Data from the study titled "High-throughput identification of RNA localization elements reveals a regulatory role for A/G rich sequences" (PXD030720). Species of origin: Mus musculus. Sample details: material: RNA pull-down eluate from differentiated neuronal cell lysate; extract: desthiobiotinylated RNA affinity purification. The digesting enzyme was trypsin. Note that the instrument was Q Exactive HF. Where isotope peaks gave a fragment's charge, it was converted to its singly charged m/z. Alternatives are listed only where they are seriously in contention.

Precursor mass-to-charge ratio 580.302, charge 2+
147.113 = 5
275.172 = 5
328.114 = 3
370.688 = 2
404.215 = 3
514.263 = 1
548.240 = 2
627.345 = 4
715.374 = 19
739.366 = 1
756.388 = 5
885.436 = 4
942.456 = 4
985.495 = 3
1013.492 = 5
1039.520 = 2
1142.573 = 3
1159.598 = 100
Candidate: REEVLEEGAK, 99%
Intensity explained: 82%
Protein match: Microtubule-associated protein 1A (Map1a, Q9QYR6)
Position in protein: 337-346
Protein's organism: Mus musculus
Measured neutral mass: 1158.589 Da
Order not fixed by the main ion series: R1-V4
Labelled peaks: {"precursor": 1159.598, "b9": 1013.492, "b6": 756.388, "y1": 147.113, "y3": 275.172, "b5": 627.345, "b8": 942.456, "b7": 885.436, "y9-H2O": 985.495, "y4": 404.215, "b6-NH3": 739.366, "b4": 514.263}